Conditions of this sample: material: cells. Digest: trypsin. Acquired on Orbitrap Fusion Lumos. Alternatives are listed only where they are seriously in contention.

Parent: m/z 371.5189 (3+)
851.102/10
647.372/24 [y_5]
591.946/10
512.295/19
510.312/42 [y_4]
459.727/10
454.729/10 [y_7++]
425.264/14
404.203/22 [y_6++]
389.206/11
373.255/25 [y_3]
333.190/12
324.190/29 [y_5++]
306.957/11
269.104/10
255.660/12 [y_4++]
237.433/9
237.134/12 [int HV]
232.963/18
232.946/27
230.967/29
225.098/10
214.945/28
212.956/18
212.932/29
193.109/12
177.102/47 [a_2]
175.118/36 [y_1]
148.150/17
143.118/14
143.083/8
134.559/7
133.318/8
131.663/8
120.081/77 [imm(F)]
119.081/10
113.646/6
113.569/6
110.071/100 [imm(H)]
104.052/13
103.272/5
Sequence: GFTC(+57.02)HHVVR
Match probability: 0.99
Modifications: carbamidomethylation on C4
Calculated mass: 1111.5345 Da
Matched intensity: 53%
Bond coverage: 6 of 8
Measured neutral mass: 1111.535 Da
Residues whose order the peaks leave open: G1-F2